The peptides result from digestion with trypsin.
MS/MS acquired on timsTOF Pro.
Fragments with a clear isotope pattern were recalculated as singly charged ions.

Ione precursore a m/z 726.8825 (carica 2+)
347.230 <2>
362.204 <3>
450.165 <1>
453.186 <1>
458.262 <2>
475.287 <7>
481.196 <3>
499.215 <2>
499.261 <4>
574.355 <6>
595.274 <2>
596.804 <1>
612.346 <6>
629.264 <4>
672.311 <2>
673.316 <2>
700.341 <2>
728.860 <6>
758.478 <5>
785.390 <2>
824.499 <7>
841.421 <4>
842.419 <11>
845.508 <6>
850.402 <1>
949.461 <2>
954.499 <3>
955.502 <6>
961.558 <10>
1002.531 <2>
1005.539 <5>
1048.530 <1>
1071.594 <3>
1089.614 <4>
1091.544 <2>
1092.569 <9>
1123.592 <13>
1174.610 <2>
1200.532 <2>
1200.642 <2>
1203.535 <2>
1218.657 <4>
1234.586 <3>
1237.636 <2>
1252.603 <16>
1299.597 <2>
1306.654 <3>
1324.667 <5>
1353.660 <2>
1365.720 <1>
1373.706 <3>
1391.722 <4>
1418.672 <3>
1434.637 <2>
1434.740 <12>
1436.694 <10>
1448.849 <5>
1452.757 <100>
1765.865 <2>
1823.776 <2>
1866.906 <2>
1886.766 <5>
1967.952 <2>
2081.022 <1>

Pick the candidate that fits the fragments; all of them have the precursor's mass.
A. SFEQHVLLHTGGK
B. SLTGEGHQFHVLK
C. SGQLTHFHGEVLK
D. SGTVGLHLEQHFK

The answer is SFEQHVLLHTGGK, option A.

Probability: 99%
What each peak is: 362.20 y4+, 499.26 y5+, 596.80 b10++, 612.35 y6+, 629.26 b5+, 824.50 y8+, 841.42 b7+, 954.50 b8+, 961.56 y9+, 1071.59 y10-H2O+, 1089.61 y10+, 1091.54 b9+, 1174.61 b10-H2O+, 1200.64 y11-H2O+, 1218.66 y11+, 1306.65 b12+, 1365.72 y12+, 1452.76 precursor+